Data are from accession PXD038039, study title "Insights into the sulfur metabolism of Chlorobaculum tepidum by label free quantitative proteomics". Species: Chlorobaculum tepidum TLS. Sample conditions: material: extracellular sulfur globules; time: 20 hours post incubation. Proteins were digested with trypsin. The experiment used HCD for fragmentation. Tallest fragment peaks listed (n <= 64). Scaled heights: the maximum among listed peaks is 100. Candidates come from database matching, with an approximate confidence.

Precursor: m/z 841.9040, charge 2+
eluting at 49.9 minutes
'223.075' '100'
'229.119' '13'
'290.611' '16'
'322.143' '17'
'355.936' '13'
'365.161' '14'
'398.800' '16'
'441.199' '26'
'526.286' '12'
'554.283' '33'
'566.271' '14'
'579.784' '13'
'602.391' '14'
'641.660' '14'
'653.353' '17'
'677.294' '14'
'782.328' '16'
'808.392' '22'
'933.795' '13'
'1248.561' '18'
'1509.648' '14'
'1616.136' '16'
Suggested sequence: LFM[+15.9949]GTELPDVELVGM[+15.9949]
Reliability: good, 90%
Modified residues: oxidation on M3 and oxidation on M15
Chemical formula: C74H119N15O25S2
Intensity explained: 57%
Order not fixed by the main ion series: L1-T5, E6-L7, P8-L12, G14-M15
Peak assignments: 223.075 (y2), 322.143 (y3), 566.271 (b5), 808.392 (b7), 677.294 (b6-H2O), 229.119 (int. VE), 441.199 (int. PDVE), 554.283 (int. PDVEL), 653.353 (int. PDVELV)